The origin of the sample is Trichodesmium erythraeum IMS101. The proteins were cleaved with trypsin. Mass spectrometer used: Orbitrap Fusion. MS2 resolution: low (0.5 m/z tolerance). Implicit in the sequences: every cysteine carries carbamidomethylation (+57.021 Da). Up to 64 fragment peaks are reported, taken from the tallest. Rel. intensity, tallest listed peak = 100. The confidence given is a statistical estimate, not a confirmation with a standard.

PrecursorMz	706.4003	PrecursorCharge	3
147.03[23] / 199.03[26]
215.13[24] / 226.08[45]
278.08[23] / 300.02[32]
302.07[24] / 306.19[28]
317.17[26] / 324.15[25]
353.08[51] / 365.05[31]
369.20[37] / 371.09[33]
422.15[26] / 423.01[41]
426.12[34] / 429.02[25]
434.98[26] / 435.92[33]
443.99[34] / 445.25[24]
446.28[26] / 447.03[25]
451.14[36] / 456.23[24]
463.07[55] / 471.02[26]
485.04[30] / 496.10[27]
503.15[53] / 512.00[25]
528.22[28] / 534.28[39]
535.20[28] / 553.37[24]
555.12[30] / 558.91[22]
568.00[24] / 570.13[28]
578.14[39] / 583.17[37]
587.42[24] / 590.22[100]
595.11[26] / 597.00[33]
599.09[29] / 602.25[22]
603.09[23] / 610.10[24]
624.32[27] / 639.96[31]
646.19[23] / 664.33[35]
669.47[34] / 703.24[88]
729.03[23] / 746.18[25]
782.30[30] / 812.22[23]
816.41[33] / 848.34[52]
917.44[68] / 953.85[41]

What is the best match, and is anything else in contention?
{"IVDGAVNLTGFITLLSGEGLK": "very high, 99%"}

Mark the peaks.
{"147.03": "y1", "317.17": "y3", "446.28": "y4", "503.15": "y5", "590.22": "y6", "703.24": "y7", "816.41": "y8", "917.44": "y9", "456.23": "b5", "555.12": "b6", "471.02": "b10^2", "300.02": "a3", "782.30": "b8 or y15^2"}

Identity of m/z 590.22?
Ion y6 is the peak at m/z 590.22: the last 6 residues (SGEGLK), charge 1+.

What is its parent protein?
Proton-translocating NADH-quinone oxidoreductase, chain L (Tery_0660, Q118H5), residues 640 to 660.